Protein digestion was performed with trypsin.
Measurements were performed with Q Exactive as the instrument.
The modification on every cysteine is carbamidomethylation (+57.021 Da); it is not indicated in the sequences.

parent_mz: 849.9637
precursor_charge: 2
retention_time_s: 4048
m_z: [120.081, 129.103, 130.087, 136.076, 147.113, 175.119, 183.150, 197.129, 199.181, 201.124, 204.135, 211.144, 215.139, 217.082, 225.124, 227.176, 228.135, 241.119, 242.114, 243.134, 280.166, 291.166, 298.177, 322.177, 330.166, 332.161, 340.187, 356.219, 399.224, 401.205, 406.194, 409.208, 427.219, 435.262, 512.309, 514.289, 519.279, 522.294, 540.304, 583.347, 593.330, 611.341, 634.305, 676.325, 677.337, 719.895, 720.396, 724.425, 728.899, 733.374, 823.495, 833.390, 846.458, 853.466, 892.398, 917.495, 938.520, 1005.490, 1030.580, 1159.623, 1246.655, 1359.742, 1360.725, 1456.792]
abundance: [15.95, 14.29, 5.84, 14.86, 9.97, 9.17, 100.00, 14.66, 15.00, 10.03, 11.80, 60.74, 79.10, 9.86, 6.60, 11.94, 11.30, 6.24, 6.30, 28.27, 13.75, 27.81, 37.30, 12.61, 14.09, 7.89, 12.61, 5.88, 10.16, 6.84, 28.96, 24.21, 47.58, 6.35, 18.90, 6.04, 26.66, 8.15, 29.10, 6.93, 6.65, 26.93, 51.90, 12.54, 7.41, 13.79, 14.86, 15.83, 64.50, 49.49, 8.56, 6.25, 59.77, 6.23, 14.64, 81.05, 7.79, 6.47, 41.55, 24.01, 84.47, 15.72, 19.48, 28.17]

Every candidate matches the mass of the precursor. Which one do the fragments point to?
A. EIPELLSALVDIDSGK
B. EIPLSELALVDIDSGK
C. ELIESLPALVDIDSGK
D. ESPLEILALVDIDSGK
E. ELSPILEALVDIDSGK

B, EIPLSELALVDIDSGK. How many b and y ions match? 15 for A, 19 for B, 14 for C, 13 for D and 17 for E.

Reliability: 99%
Fragment assignments: 147.113 is y1; 204.135 is y2; 291.166 is y3; 406.194 is y4; 519.279 is y5; 634.305 is y6; 733.374 is y7; 846.458 is y8; 917.495 is y9; 1030.580 is y10; 1159.623 is y11; 1246.655 is y12; 1359.742 is y13; 1456.792 is y14; 728.899 is y14(2+); 243.134 is b2; 340.187 is b3; 540.304 is b5; 853.466 is b8; 129.103 is y1-H2O; 130.087 is y1-NH3; 719.895 is y14-H2O(2+); 225.124 is b2-H2O; 322.177 is b3-H2O; 435.262 is b4-H2O; 522.294 is b5-H2O; 215.139 is a2; 512.309 is a5; 183.150 is int(IP-CO); 201.124 is int(LS); 211.144 is int(IP); 217.082 is int(SE); 280.166 is int(PLS-H2O); 298.177 is int(PLS); 330.166 is int(LSE); 399.224 is int(ALVD); 401.205 is int(SELA); 427.219 is int(PLSE); 611.341 is int(PLSELA); 720.396 is y14-H2O(2+) 13C; 1360.725 is y13 13C